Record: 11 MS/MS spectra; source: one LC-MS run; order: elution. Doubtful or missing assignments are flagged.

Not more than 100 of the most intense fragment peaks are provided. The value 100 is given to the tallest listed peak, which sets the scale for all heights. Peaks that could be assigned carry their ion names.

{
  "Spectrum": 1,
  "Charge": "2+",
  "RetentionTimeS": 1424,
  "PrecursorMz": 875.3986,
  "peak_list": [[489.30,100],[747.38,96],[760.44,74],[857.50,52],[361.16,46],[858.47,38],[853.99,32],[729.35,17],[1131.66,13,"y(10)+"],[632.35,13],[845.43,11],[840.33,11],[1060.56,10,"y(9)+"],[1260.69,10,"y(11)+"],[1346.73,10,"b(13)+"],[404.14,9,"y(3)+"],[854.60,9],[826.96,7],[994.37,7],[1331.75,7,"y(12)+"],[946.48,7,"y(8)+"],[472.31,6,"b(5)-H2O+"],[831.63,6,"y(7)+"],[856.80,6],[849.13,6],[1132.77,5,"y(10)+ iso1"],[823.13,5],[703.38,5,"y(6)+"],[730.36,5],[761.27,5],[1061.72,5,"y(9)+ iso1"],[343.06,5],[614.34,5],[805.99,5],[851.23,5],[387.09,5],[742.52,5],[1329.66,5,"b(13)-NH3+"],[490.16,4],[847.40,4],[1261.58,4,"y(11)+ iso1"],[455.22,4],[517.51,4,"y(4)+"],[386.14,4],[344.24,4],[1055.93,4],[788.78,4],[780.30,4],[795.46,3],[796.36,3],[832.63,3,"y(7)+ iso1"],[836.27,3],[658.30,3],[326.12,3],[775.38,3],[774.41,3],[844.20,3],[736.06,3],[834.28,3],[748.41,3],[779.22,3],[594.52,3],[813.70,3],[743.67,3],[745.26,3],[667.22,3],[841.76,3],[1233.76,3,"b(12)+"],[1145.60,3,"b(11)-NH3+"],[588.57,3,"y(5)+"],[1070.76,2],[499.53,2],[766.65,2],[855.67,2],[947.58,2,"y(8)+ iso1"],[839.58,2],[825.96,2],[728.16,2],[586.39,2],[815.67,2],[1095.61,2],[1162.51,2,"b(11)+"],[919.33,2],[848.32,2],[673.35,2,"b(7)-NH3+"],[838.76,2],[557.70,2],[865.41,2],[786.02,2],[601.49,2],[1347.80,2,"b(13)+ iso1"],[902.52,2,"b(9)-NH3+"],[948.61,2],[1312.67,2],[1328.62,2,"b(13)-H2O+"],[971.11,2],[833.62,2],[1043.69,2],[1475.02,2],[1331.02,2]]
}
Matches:
- SSSR[+0.9840]AEANDQDAIQEK: 90%
Formula: C68H112N22O32; Mass error: +0.8 ppm; Species: Mus musculus

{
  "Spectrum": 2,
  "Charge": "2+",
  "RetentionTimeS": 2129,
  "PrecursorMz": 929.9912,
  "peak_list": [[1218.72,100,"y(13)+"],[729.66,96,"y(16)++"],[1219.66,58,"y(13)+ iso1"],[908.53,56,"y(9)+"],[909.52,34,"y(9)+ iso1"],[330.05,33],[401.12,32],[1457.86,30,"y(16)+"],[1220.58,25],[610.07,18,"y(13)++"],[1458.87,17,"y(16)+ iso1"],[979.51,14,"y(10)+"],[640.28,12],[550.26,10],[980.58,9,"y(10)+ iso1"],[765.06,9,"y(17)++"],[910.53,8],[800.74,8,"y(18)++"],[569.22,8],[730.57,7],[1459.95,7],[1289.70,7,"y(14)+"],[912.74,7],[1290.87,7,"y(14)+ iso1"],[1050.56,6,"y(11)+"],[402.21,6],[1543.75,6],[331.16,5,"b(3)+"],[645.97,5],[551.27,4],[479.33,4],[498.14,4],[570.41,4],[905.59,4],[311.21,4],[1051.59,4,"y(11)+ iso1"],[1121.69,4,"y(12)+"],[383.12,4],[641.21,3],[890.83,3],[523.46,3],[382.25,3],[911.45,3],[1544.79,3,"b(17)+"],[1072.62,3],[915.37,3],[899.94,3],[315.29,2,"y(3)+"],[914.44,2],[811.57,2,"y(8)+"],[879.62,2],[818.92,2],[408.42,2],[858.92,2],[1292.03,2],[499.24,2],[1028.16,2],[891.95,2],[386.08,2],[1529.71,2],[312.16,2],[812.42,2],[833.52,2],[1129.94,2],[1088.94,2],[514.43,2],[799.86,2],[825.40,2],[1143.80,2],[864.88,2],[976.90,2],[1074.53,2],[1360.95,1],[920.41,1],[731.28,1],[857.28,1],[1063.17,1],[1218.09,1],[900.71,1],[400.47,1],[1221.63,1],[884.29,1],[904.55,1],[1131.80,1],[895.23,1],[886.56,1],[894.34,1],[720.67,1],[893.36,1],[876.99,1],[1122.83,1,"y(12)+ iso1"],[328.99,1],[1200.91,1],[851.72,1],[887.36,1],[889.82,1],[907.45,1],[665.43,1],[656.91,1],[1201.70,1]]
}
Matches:
- [+43.0058]-SEAAPAAPAAAPPAEKAPAK: 90%
Formula: C81H131N23O27; Mass error: +5.0 ppm; Species: Mus musculus

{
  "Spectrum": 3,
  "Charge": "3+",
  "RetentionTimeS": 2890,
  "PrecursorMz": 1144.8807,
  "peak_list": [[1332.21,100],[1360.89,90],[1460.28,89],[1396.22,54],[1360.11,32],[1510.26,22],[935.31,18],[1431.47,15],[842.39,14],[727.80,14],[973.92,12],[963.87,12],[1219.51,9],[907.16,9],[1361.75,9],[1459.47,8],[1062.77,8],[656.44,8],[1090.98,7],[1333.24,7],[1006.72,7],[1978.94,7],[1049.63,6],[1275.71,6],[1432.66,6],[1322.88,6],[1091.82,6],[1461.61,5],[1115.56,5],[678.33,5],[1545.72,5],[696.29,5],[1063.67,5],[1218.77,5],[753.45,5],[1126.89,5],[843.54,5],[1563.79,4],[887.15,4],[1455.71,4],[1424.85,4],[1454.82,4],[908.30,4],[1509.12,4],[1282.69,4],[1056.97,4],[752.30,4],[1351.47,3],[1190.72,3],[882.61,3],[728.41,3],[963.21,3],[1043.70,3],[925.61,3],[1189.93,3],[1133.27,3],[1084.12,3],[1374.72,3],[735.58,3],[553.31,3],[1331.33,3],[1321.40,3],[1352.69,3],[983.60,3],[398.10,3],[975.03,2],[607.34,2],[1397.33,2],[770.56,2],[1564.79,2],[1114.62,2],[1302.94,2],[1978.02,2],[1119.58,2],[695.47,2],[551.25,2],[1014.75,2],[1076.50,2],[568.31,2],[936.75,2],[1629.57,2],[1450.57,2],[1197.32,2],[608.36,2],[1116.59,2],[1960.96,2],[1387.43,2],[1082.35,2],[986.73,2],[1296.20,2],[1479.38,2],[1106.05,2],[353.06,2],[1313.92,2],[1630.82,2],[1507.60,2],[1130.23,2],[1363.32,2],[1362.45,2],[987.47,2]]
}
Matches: not identified

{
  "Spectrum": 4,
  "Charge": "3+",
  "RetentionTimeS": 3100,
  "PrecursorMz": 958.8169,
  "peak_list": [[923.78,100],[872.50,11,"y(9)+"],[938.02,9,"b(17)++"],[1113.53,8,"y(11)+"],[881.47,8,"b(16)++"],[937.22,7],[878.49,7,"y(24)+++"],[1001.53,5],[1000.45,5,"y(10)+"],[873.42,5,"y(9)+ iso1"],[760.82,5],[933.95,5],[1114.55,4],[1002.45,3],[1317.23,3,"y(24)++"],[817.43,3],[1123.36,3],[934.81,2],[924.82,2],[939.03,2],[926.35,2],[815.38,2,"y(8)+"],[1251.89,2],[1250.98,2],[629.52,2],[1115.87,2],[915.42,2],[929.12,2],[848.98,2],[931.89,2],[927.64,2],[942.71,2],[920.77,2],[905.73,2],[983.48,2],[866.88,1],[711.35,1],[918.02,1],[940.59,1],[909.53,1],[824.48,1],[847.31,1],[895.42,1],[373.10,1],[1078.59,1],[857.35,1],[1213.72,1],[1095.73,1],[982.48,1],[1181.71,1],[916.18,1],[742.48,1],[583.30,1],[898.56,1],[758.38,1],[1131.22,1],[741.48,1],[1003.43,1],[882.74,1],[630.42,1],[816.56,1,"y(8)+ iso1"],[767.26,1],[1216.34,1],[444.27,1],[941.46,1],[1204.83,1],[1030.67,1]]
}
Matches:
- AGIPKEEVKEVYM[+15.9949]GN[+0.9840]VIQGGEGQAPTR: 35%

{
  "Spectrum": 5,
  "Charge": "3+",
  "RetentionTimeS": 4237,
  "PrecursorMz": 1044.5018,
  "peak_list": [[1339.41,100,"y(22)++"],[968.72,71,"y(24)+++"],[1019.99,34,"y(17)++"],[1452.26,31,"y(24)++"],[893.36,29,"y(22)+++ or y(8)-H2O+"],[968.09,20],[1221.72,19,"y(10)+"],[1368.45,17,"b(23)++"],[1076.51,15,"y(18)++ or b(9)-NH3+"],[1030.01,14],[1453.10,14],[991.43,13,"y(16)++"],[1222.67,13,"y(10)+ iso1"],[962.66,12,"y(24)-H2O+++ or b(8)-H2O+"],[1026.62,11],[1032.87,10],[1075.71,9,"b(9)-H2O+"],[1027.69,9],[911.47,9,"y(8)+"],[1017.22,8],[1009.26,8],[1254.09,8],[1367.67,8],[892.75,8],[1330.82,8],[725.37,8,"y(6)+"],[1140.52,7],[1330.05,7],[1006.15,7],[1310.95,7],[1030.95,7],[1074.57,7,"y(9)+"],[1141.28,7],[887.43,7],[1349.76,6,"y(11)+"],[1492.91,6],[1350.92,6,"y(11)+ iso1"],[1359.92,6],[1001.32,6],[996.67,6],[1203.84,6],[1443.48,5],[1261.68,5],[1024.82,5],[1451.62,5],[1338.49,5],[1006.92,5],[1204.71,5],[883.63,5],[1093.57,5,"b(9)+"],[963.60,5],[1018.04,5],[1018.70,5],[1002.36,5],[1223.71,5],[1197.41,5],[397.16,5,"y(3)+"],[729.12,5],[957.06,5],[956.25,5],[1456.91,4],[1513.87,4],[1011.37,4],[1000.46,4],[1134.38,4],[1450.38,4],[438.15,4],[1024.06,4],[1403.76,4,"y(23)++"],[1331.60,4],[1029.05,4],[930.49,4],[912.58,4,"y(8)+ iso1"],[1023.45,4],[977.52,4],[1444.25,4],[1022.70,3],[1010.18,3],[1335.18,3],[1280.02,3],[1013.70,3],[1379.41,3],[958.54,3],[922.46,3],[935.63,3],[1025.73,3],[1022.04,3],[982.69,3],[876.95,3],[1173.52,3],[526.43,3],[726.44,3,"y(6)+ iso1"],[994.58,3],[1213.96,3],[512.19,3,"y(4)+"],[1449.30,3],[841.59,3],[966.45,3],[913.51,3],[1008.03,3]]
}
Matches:
- NNPEPWNKLGPN[+0.9840]EQYKFYSVNVDYSK: 60%
- NNPEPWNKLGPNEQ[+0.9840]YKFYSVNVDYSK: 30%
Localization is not certain.
Species: Mus musculus

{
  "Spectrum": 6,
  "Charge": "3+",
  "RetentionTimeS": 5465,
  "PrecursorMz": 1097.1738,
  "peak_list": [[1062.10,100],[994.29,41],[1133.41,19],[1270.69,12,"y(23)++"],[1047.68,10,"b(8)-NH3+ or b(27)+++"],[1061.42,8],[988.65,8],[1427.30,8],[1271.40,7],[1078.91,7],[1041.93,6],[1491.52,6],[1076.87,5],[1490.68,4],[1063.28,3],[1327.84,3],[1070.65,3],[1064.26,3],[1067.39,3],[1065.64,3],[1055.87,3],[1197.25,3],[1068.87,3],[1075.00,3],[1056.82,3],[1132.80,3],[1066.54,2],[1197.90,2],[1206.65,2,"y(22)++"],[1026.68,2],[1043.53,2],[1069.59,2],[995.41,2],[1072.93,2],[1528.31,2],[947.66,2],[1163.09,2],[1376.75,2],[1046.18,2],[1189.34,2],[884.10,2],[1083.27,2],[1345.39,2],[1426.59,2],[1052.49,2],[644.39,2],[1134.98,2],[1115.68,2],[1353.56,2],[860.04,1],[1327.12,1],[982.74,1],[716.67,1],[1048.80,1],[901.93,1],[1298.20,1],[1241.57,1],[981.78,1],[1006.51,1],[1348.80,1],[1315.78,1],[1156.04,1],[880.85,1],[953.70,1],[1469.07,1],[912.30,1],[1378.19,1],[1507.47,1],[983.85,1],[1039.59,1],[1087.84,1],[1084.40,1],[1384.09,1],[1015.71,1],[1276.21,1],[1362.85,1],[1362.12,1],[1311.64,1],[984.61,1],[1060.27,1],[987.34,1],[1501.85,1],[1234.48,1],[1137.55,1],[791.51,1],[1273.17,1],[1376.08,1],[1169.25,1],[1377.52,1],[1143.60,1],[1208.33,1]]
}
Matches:
- C[+57.0215]IWQC[+57.0215]KTSVSVHLMEWSPDGEYFATAGK picked at isotope +2: 45%

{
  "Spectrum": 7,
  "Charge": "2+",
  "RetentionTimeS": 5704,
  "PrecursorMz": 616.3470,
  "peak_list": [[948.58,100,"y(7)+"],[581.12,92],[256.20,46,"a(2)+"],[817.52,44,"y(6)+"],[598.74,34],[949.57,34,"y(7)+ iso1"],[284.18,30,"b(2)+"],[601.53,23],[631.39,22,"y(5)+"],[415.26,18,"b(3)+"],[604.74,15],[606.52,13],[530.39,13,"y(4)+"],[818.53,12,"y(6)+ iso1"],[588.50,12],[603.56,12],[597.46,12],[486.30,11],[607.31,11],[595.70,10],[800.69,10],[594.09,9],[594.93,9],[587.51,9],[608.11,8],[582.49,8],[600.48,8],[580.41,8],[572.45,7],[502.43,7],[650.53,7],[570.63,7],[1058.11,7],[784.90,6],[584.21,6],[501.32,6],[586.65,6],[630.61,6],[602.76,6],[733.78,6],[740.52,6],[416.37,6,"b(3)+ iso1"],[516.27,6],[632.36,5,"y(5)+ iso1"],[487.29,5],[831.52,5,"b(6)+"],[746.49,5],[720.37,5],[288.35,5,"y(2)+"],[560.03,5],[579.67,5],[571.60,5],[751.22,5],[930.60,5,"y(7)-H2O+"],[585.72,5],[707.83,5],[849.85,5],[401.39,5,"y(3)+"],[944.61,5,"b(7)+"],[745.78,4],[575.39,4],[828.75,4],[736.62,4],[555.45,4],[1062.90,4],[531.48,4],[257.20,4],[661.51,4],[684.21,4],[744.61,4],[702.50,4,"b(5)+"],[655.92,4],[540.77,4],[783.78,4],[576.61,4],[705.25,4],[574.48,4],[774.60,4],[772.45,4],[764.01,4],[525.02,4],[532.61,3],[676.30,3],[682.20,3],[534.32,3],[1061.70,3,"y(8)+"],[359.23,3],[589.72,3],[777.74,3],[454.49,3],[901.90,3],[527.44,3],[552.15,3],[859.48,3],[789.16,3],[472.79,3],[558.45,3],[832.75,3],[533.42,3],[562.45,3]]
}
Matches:
- [+57.0215]-ILMWTELIR: 65%

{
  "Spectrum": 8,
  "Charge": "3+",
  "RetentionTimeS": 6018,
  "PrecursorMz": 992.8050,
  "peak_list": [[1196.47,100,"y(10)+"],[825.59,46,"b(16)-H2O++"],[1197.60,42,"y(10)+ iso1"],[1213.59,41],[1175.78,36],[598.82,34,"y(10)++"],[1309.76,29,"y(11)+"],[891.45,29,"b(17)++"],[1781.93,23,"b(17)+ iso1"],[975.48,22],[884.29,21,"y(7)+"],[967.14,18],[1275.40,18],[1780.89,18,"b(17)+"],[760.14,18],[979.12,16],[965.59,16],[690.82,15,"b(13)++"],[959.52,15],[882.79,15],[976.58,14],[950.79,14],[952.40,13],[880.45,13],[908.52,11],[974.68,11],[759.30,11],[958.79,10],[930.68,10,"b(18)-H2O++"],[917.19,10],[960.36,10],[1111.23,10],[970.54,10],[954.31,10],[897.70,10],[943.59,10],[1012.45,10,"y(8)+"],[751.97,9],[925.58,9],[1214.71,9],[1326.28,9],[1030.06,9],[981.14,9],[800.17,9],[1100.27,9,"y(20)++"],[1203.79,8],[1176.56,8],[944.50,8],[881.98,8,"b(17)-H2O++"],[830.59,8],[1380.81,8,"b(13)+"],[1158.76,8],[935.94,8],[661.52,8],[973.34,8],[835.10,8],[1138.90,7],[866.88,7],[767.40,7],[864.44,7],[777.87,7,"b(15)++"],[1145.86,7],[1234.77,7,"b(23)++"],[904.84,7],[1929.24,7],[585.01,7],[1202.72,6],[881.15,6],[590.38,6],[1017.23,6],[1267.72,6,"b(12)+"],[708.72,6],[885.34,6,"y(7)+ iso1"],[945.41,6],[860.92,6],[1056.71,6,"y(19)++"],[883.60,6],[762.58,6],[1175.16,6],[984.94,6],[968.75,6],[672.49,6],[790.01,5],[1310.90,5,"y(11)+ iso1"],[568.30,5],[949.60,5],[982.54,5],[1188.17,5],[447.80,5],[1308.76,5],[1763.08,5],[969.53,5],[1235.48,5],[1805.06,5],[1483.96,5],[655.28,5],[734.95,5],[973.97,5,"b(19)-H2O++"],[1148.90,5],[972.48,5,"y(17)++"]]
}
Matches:
- VTATYNQSPASFLSSILPSQPDYC[+57.0215]N[+0.9840]SK: 85%
Formula: C130H198N32O46S; Mass error: +2.5 ppm; Species: Mus musculus

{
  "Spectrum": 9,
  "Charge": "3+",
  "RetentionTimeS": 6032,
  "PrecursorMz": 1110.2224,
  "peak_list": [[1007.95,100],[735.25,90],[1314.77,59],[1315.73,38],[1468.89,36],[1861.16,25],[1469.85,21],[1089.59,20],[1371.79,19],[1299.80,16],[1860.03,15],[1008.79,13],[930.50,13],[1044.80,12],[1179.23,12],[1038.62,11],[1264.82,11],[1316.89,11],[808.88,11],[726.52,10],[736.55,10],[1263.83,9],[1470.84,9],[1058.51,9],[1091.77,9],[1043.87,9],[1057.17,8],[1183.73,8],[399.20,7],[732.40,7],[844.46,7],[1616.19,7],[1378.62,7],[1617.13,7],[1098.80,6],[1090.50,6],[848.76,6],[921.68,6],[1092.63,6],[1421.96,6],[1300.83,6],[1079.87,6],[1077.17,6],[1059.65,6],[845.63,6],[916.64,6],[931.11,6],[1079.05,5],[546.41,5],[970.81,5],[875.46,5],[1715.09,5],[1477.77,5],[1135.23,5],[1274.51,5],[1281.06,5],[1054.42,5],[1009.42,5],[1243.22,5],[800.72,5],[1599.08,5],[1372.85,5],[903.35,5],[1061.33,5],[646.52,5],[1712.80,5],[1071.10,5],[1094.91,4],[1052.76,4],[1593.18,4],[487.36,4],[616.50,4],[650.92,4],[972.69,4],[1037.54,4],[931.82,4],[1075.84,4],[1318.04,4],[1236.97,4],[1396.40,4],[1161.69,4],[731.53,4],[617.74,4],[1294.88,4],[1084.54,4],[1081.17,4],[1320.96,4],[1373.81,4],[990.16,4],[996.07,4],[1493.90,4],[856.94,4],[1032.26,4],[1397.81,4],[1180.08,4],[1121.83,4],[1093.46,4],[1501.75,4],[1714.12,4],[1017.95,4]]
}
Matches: not identified

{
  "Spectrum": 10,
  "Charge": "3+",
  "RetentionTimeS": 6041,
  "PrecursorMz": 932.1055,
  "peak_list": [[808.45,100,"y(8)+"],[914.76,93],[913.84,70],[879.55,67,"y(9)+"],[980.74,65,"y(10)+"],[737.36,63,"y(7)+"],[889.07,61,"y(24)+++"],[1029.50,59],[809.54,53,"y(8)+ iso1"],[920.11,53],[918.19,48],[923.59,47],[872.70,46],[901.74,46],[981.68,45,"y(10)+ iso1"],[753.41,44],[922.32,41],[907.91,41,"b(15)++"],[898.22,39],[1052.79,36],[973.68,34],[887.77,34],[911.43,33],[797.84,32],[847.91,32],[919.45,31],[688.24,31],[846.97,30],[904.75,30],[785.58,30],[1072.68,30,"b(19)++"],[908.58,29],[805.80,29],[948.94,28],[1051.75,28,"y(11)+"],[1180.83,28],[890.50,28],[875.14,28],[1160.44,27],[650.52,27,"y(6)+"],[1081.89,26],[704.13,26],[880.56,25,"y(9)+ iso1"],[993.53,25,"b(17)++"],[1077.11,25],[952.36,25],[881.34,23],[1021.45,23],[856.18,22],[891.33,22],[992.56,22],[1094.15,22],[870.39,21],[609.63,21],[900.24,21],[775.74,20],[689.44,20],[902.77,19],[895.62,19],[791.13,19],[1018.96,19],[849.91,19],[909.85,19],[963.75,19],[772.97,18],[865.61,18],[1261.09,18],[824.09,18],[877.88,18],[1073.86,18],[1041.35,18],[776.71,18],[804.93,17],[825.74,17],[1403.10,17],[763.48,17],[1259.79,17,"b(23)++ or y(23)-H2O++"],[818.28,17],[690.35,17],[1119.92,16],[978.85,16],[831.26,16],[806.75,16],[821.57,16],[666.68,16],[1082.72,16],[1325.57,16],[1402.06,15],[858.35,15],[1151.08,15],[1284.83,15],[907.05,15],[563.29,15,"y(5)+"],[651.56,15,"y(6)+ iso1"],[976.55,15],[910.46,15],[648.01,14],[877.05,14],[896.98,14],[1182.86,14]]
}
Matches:
- EKLC[+57.0215]YVALDFENEMATAASSSSLEK picked at isotope +1: 90%
Formula: C119H189N29O44S2

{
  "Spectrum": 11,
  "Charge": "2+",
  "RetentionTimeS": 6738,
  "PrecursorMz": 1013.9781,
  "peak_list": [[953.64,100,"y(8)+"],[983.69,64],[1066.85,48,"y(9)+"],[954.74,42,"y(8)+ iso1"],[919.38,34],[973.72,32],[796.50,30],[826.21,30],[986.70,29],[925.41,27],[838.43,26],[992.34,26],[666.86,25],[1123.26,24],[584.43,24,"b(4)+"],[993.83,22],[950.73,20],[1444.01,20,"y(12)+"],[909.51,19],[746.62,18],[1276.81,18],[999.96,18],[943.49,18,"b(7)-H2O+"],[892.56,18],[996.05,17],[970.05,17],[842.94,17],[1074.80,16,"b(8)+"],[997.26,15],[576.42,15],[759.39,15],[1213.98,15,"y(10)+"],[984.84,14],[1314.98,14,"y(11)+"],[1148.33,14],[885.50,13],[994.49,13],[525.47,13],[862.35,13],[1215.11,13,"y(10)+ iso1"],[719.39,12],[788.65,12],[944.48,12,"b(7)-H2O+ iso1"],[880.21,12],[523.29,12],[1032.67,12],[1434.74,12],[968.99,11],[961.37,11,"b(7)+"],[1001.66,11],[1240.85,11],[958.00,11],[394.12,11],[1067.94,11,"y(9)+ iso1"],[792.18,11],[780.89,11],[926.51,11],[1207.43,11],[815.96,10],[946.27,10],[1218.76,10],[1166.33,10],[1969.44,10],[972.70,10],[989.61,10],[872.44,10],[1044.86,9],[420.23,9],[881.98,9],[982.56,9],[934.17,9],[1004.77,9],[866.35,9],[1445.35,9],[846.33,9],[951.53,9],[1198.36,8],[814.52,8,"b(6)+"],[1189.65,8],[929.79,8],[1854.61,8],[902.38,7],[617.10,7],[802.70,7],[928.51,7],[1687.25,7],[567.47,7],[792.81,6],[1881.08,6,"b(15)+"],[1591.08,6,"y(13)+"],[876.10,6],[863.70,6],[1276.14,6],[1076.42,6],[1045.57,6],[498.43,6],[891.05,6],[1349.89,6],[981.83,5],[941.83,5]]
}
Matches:
- [+43.0058]-MM[+15.9949]DFETFLPMLQHISK: 45%
- [+43.0058]-M[+15.9949]MDFETFLPMLQHISK: 40%
Localization is not certain.
Species: Mus musculus

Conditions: The analysed material came from Mus musculus. Enzymatic digestion was performed using trypsin. Instrument used: LTQ Orbitrap Elite. Fragmentation used: CID. Expect fragment mass errors of up to 0.5 m/z.